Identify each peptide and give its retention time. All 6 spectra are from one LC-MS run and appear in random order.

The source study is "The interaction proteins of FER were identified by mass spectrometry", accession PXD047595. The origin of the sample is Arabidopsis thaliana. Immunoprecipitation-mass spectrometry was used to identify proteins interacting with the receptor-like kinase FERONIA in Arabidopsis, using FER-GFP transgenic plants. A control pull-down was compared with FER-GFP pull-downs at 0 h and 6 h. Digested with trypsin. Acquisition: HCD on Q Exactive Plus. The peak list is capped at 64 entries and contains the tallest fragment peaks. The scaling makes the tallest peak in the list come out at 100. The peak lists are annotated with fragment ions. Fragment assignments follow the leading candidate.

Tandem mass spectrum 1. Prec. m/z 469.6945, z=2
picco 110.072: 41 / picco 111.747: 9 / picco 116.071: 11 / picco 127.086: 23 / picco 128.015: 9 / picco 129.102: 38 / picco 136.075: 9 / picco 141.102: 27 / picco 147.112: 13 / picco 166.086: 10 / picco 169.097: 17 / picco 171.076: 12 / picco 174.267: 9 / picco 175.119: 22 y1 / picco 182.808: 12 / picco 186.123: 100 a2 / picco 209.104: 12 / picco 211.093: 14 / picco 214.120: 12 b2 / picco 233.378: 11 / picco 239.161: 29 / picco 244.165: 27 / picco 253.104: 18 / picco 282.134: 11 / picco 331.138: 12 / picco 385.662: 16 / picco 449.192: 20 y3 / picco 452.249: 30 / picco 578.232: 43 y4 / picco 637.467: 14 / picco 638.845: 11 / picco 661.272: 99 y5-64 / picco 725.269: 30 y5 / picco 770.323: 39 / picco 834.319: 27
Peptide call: NVM(ox)ENC(cam)R 95%
Recorded at 16.9 min

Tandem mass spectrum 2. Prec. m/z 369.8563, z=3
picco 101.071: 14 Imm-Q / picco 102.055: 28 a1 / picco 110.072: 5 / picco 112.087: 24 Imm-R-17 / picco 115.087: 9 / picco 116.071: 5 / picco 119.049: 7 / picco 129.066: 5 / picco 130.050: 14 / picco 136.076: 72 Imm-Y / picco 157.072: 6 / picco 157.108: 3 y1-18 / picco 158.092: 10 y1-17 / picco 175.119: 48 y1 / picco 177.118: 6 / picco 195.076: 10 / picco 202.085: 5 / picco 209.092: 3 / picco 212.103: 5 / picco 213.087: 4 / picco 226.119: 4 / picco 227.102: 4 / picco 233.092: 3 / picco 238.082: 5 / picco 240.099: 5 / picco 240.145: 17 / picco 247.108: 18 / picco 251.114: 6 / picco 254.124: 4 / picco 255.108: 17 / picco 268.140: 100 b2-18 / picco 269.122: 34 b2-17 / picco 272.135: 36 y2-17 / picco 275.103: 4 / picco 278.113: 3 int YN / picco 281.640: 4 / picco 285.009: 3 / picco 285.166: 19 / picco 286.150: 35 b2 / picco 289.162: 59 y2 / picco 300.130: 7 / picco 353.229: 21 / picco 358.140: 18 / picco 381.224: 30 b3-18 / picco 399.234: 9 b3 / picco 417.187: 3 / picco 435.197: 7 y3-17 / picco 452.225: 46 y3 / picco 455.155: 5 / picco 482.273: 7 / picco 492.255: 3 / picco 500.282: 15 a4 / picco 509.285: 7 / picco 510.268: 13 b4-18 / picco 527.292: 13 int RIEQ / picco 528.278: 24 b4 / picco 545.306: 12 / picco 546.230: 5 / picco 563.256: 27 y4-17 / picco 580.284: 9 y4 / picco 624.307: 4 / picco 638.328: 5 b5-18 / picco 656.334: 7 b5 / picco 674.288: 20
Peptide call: ERIEQYNR 99%
Recorded at 27.8 min

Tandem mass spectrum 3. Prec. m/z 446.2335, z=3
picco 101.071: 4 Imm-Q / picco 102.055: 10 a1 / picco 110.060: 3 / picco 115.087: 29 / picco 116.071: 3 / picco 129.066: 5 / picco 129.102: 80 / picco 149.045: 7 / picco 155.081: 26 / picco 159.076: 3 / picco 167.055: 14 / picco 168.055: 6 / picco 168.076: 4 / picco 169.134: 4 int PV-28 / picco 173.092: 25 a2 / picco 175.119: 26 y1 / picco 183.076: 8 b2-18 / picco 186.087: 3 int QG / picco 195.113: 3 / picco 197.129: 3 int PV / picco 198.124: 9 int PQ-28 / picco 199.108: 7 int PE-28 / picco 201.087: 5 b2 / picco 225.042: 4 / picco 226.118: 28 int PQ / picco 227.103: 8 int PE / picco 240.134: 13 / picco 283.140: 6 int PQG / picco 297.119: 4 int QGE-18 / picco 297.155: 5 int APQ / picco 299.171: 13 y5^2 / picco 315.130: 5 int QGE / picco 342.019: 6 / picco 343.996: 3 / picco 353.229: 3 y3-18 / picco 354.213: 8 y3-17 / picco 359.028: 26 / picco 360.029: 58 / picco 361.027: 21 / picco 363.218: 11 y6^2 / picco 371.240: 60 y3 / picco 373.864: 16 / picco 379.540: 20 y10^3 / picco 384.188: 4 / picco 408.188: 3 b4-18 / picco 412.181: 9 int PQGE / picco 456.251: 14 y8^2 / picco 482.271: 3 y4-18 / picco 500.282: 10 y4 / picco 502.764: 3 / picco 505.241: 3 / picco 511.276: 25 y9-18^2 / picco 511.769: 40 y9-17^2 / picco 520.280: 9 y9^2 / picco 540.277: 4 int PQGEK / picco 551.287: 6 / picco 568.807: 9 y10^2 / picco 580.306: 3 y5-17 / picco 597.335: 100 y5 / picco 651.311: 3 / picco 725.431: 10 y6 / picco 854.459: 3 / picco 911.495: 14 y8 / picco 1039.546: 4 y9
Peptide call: EAPQGEKPEPVR 99%
Recorded at 26.9 min

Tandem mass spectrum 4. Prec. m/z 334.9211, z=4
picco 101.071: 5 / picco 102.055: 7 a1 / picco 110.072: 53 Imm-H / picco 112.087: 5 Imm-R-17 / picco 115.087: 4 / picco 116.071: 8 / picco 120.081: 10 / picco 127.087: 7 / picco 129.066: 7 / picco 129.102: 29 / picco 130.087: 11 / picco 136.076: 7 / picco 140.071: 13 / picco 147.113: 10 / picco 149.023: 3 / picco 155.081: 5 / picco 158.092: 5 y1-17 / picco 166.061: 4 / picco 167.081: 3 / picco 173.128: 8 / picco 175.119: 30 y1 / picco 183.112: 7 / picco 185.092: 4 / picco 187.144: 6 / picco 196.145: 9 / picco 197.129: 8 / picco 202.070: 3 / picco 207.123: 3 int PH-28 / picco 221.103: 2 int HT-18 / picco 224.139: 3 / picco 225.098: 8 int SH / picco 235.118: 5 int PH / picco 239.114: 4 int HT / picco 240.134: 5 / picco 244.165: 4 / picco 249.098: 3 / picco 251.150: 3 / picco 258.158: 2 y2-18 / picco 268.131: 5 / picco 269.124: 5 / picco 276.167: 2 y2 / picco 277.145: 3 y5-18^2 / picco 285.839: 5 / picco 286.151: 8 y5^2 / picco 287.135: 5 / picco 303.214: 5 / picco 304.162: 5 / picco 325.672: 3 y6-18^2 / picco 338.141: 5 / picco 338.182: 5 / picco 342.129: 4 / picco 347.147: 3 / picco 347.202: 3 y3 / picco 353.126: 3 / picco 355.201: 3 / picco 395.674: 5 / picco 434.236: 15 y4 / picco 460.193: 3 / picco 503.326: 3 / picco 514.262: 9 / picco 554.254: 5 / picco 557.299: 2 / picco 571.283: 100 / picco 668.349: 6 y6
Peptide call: ETSHTLPHSATR 99%
Recorded at 25.8 min

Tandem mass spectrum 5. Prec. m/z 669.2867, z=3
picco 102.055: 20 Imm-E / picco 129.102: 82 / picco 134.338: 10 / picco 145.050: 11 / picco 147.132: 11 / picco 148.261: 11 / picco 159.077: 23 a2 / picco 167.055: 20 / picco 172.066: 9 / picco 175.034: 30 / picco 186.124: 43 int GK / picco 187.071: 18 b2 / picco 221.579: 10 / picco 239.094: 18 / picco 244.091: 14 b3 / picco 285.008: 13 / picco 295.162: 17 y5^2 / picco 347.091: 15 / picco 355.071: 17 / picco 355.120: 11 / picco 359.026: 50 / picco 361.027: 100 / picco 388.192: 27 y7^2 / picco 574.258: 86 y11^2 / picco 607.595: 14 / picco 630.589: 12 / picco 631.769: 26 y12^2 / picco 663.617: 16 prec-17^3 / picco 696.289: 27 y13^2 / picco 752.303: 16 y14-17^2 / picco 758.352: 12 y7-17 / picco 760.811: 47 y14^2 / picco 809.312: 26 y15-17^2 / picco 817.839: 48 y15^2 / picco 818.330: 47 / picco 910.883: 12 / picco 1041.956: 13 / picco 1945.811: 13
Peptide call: GEGKNEEDGGEEGESGNRR 99%
Recorded at 17.9 min

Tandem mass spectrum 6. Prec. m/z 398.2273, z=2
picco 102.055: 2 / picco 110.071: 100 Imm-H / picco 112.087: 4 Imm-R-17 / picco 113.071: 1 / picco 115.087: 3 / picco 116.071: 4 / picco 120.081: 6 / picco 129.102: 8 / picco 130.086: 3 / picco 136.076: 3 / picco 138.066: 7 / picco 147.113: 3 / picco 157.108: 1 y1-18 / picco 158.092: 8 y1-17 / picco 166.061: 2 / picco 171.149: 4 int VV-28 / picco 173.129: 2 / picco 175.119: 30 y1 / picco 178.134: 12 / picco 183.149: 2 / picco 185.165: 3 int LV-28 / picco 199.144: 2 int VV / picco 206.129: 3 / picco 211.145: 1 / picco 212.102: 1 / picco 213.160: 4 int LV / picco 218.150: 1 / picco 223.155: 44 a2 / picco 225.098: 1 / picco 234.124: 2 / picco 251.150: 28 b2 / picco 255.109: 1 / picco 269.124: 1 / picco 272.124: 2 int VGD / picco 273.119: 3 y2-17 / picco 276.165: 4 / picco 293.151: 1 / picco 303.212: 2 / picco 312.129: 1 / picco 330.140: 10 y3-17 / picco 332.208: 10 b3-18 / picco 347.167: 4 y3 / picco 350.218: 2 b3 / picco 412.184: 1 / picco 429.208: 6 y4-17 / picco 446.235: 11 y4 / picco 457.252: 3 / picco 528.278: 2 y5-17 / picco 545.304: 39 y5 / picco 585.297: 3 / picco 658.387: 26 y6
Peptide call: HLVVGDR 99%
Recorded at 27.1 min